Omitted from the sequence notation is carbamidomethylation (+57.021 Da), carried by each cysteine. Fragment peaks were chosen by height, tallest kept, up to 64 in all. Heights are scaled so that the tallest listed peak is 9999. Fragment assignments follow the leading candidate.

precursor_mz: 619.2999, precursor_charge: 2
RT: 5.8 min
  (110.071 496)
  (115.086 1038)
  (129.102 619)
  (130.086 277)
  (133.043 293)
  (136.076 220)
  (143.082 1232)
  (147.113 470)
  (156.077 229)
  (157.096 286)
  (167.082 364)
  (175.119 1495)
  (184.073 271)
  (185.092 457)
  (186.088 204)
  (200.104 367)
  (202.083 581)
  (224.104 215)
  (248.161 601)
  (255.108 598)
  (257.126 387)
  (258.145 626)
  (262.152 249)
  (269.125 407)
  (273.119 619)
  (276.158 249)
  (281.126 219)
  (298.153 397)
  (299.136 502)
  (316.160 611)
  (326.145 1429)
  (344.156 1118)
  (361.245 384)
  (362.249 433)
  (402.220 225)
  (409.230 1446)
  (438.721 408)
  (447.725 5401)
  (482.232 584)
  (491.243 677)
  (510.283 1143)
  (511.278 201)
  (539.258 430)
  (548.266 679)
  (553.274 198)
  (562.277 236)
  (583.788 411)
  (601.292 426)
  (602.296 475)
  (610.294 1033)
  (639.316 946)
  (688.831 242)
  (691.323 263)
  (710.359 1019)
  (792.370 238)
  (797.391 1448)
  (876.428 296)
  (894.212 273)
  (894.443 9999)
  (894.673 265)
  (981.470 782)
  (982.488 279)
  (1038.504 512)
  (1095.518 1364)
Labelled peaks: 175.119 (y1 +R) | 409.230 (y3 +PH) | 510.283 (y4 +T) | 639.316 (y5 +E) | 710.359 (y6 +A) | 797.391 (y7 +S) | 894.443 (y8 +P) | 447.725 (y8²⁺) | 981.470 (y9 +S) | 491.243 (y9²⁺) | 1038.504 (y10 +G) | 1095.518 (y11 +G) | 548.266 (y11²⁺) | 583.788 (y12²⁺ +A) | 143.082 (b2 +AA) | 200.104 (b3 +G) | 257.126 (b4 +G) | 344.156 (b5 +S) | 876.428 (y8-H2O) | 438.721 (y8-H2O²⁺) | 482.232 (y9-H2O²⁺) | 539.258 (y11-H2O²⁺) | 326.145 (b5-H2O) | 115.086 (a2) | 316.160 (a5) | 610.294 (prec-H2O²⁺) | 157.096 (int. SP-CO) | 167.082 (int. SP-H2O) | 184.073 (int. GGS-H2O) | 185.092 (int. SP) | 186.088 (int. AGG) | 202.083 (int. GGS) | 273.119 (int. AGGS) | 299.136 (int. GGSP) | 110.071 (imm(H))
Assignment: AAGGSPSAETPHR, 99%
Modifications: none
Elemental formula: C50H80N18O19
Theoretical neutral mass: 1236.5847 Da
Bonds covered: 11 of 12
Precursor neutral mass: 1236.585 Da
Cleavage: one end was not made by the enzyme

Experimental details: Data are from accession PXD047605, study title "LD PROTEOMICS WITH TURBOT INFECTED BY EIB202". Species: Scophthalmus maximus. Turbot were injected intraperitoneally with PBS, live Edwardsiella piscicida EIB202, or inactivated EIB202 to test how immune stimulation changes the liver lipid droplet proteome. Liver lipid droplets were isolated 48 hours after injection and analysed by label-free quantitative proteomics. Sample conditions: material: liver lipid droplets; time: 48 hours post-injection; treatment: PBS injection (control). Protease for the digest: trypsin. Precursors were fragmented using HCD; instrument: Q Exactive HF.